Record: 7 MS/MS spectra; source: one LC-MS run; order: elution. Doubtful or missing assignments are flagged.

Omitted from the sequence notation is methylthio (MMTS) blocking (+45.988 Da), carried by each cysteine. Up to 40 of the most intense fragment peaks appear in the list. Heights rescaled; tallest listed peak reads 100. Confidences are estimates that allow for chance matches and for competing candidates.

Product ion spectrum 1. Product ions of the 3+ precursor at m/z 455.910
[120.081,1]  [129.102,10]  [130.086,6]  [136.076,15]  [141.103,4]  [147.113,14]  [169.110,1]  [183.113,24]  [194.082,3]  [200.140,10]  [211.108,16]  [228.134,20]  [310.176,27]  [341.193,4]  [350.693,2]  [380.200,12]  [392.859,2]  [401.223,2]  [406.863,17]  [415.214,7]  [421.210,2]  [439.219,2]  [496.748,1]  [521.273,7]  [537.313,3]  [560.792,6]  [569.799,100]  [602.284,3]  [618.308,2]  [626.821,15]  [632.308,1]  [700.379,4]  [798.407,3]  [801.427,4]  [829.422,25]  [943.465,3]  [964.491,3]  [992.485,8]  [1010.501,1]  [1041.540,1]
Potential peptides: {"LNPSRPVYQ(+0.98)YK": 0.99}
Monoisotopic mass: 1364.7089 Da
Observed mass: 1364.708 Da
Peak assignments:
[120.081,1][?]  [129.102,10][y1-H2O+]  [130.086,6][y1-NH3+]  [136.076,15][immonium Y]  [141.103,4][?]  [147.113,14][y1+]  [169.110,1][?]  [183.113,24][?]  [194.082,3][?]  [200.140,10][a2+]  [211.108,16][b2-NH3+]  [228.134,20][b2+]  [310.176,27][y2+]  [341.193,4][internal PSR]  [350.693,2][?]  [380.200,12][y9+++]  [392.859,2][?]  [401.223,2][?]  [406.863,17][?]  [415.214,7][?]  [421.210,2][y3-H2O+]  [439.219,2][y3+]  [496.748,1][?]  [521.273,7][y8++]  [537.313,3][internal PSRPV]  [560.792,6][y9-H2O++]  [569.799,100][y9++]  [602.284,3][y4+]  [618.308,2][y10-NH3++]  [626.821,15][y10++]  [632.308,1][?]  [700.379,4][internal PSRPVY]  [798.407,3][y6+]  [801.427,4][?]  [829.422,25][?]  [943.465,3][?]  [964.491,3][?]  [992.485,8][?]  [1010.501,1][?]  [1041.540,1][y8+]

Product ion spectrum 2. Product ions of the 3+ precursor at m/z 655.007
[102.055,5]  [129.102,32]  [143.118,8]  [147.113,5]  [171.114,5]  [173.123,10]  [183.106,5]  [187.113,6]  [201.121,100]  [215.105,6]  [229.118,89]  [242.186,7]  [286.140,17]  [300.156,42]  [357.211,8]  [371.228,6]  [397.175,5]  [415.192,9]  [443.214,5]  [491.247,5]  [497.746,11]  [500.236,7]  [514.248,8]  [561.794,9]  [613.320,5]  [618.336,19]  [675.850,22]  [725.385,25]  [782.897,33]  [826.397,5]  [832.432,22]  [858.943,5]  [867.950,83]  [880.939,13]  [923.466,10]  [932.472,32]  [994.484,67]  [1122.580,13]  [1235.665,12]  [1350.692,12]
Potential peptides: {"VEAVDVN(+0.98)LKPASTFTNEK": 0.99}
Monoisotopic mass: 1961.9946 Da
Observed mass: 1961.999 Da
Peak assignments:
[102.055,5][immonium E]  [129.102,32][y1-H2O+]  [143.118,8][internal AV-CO]  [147.113,5][y1+]  [171.114,5][internal AV]  [173.123,10][?]  [183.106,5][?]  [187.113,6][?]  [201.121,100][a2+]  [215.105,6][internal VD]  [229.118,89][b2+]  [242.186,7][internal LK]  [286.140,17][internal AVD]  [300.156,42][b3+]  [357.211,8][internal N(+0.98)LK]  [371.228,6][?]  [397.175,5][?]  [415.192,9][?]  [443.214,5][internal DVN(+0.98)L]  [491.247,5][y4+]  [497.746,11][y9++]  [500.236,7][?]  [514.248,8][b5+]  [561.794,9][y10++]  [613.320,5][b6+]  [618.336,19][y11++]  [675.850,22][y12++]  [725.385,25][y13++]  [782.897,33][y14++]  [826.397,5][y7+]  [832.432,22][y15++]  [858.943,5][y16-H2O++]  [867.950,83][y16++]  [880.939,13][?]  [923.466,10][y17-H2O++]  [932.472,32][y17++]  [994.484,67][y9+]  [1122.580,13][y10+]  [1235.665,12][y11+]  [1350.692,12][y12+]

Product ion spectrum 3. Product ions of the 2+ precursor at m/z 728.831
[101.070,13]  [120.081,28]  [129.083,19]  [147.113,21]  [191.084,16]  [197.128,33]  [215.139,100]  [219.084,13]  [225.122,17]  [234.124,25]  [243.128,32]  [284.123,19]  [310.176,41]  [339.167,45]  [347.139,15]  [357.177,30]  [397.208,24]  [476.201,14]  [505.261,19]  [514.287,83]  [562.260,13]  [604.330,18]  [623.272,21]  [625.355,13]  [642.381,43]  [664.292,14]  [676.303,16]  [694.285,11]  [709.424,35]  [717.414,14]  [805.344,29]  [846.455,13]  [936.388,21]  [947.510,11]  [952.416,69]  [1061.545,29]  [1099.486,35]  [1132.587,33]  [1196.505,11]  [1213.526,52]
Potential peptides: {"EINFFENHDYK picked at isotope +1": 0.99}
Monoisotopic mass: 1454.6466 Da
Observed mass: 1455.647 Da (M+1 peak)
Peak assignments:
[101.070,13][?]  [120.081,28][immonium F]  [129.083,19][?]  [147.113,21][y1+]  [191.084,16][?]  [197.128,33][?]  [215.139,100][a2+]  [219.084,13][?]  [225.122,17][b2-H2O+]  [234.124,25][?]  [243.128,32][?]  [284.123,19][?]  [310.176,41][y2+]  [339.167,45][b3-H2O+]  [347.139,15][?]  [357.177,30][b3+]  [397.208,24][?]  [476.201,14][?]  [505.261,19][?]  [514.287,83][?]  [562.260,13][y4+]  [604.330,18][?]  [623.272,21][?]  [625.355,13][?]  [642.381,43][?]  [664.292,14][?]  [676.303,16][y5+]  [694.285,11][?]  [709.424,35][?]  [717.414,14][?]  [805.344,29][y6+]  [846.455,13][?]  [936.388,21][?]  [947.510,11][?]  [952.416,69][y7+]  [1061.545,29][?]  [1099.486,35][y8+]  [1132.587,33][?]  [1196.505,11][y9-NH3+]  [1213.526,52][y9+]

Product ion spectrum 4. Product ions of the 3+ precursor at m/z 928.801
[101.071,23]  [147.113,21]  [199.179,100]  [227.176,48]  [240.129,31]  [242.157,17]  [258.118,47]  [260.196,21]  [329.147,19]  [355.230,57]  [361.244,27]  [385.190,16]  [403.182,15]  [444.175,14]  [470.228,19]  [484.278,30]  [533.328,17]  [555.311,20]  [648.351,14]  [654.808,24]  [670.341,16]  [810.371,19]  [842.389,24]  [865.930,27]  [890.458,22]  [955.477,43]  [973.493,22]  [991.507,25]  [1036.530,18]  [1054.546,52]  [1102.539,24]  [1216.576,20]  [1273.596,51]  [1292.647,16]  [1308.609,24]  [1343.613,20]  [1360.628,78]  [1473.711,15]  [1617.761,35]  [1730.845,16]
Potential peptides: {"LIQEADN(-17.03)GLVLGSLSGNETNQDTATLK": 0.35, "another sequence or form": 0.65}
Observed mass: 2783.381 Da
Peak assignments:
[101.071,23][immonium Q]  [147.113,21][y1+]  [199.179,100][a2+]  [227.176,48][b2+]  [240.129,31][?]  [242.157,17][?]  [258.118,47][?]  [260.196,21][y2+]  [329.147,19][internal QEA]  [355.230,57][b3+]  [361.244,27][y3+]  [385.190,16][?]  [403.182,15][?]  [444.175,14][internal QEAD]  [470.228,19][?]  [484.278,30][b4+]  [533.328,17][y5+]  [555.311,20][b5+]  [648.351,14][y6+]  [654.808,24][?]  [670.341,16][b6+]  [810.371,19][?]  [842.389,24][?]  [865.930,27][y17-H2O++]  [890.458,22][y8+]  [955.477,43][?]  [973.493,22][y9-H2O+]  [991.507,25][y9+]  [1036.530,18][b10+]  [1054.546,52][?]  [1102.539,24][y10-H2O+]  [1216.576,20][y11-H2O+]  [1273.596,51][y12-H2O+]  [1292.647,16][?]  [1308.609,24][?]  [1343.613,20][?]  [1360.628,78][y13-H2O+]  [1473.711,15][y14-H2O+]  [1617.761,35][y16-H2O+]  [1730.845,16][y17-H2O+]

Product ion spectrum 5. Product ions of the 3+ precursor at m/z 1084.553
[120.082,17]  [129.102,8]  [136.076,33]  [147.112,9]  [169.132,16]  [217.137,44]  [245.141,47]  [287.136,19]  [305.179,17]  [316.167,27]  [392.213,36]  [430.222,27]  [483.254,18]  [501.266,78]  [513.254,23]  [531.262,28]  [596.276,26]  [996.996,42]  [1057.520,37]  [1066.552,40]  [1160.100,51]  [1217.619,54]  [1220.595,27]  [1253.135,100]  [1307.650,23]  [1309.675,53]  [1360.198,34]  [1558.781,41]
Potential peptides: {"LMANTTIADGGVLPSIHPQLYPSKEDPSQAV picked at isotope +2": 0.90}
Monoisotopic mass: 3248.6387 Da
Observed mass: 3250.637 Da (M+2 peak)
Peak assignments:
[120.082,17][?]  [129.102,8][?]  [136.076,33][immonium Y]  [147.112,9][?]  [169.132,16][?]  [217.137,44][a2+]  [245.141,47][?]  [287.136,19][internal ANT]  [305.179,17][?]  [316.167,27][b3+]  [392.213,36][?]  [430.222,27][?]  [483.254,18][y5-H2O+]  [501.266,78][y5+]  [513.254,23][b5-H2O+]  [531.262,28][b5+]  [596.276,26][?]  [996.996,42][y18++]  [1057.520,37][y10+]  [1066.552,40][?]  [1160.100,51][y22++]  [1217.619,54][y23++]  [1220.595,27][y11+]  [1253.135,100][y24++]  [1307.650,23][?]  [1309.675,53][y25++]  [1360.198,34][y26++]  [1558.781,41][y14+]

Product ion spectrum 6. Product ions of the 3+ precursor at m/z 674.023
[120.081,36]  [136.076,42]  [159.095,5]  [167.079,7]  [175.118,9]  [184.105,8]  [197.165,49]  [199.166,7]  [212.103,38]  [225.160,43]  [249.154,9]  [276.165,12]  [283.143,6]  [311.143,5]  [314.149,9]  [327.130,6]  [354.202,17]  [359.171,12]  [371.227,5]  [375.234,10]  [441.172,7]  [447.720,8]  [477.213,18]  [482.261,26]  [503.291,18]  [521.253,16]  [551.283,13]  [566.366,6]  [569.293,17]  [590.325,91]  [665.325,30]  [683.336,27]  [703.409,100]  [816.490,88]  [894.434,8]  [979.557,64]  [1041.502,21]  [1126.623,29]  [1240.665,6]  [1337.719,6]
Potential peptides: {"(+26.02)-VVEQSNPNFYLISQVTR": 0.85, "another sequence or form": 0.15}
Monoisotopic mass: 2019.0425 Da
Observed mass: 2019.047 Da
Peak assignments:
[120.081,36][immonium F]  [136.076,42][immonium Y]  [159.095,5][?]  [167.079,7][?]  [175.118,9][y1+]  [184.105,8][?]  [197.165,49][a2+]  [199.166,7][?]  [212.103,38][internal NP]  [225.160,43][b2+]  [249.154,9][?]  [276.165,12][y2+]  [283.143,6][?]  [311.143,5][?]  [314.149,9][?]  [327.130,6][?]  [354.202,17][b3+]  [359.171,12][internal PNF]  [371.227,5][?]  [375.234,10][y3+]  [441.172,7][?]  [447.720,8][?]  [477.213,18][?]  [482.261,26][b4+]  [503.291,18][y4+]  [521.253,16][?]  [551.283,13][b5-H2O+]  [566.366,6][?]  [569.293,17][b5+]  [590.325,91][y5+]  [665.325,30][b6-H2O+]  [683.336,27][b6+]  [703.409,100][y6+]  [816.490,88][y7+]  [894.434,8][b8+]  [979.557,64][y8+]  [1041.502,21][b9+]  [1126.623,29][y9+]  [1240.665,6][y10+]  [1337.719,6][y11+]

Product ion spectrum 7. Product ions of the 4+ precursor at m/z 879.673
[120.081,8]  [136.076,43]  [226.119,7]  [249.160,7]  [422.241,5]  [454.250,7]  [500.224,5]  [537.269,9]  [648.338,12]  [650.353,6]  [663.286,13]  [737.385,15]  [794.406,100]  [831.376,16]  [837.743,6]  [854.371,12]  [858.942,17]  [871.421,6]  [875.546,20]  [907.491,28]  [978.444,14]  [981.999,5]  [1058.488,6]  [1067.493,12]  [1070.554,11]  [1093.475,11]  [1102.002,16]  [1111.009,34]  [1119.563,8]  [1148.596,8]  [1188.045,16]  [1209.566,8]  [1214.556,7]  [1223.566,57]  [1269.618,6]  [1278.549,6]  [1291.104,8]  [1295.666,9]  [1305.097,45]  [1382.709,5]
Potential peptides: {"DNNRYPAFN(+0.98)GQFQSVVHSASPGAYIGSIDQFK": 0.98}
Monoisotopic mass: 3514.6542 Da
Observed mass: 3514.663 Da
Peak assignments:
[120.081,8][immonium F]  [136.076,43][immonium Y]  [226.119,7][internal PGA]  [249.160,7][?]  [422.241,5][y3+]  [454.250,7][y8++]  [500.224,5][b4+]  [537.269,9][y4+]  [648.338,12][y12++]  [650.353,6][y5+]  [663.286,13][b5+]  [737.385,15][y6+]  [794.406,100][y7+]  [831.376,16][b7+]  [837.743,6][?]  [854.371,12][?]  [858.942,17][?]  [871.421,6][?]  [875.546,20][?]  [907.491,28][y8+]  [978.444,14][b8+]  [981.999,5][y19++]  [1058.488,6][b19-H2O++]  [1067.493,12][b19++]  [1070.554,11][y9+]  [1093.475,11][b9+]  [1102.002,16][b20-H2O++]  [1111.009,34][b20++]  [1119.563,8][y21++]  [1148.596,8][?]  [1188.045,16][b22++]  [1209.566,8][?]  [1214.556,7][b23-H2O++]  [1223.566,57][b23++]  [1269.618,6][y24++]  [1278.549,6][b11+]  [1291.104,8][?]  [1295.666,9][y12+]  [1305.097,45][b24++]  [1382.709,5][y13+]

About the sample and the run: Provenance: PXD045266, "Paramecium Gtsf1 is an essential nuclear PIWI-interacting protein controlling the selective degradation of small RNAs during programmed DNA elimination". Biological source: Paramecium triaurelia. Experimental condition: strain: 51; material: whole cells; time: about 1.5 h before onset of autogamy; extract: anti-FLAG immunoprecipitation. The peptides result from digestion with trypsin. Acquisition was done on LTQ Orbitrap Elite.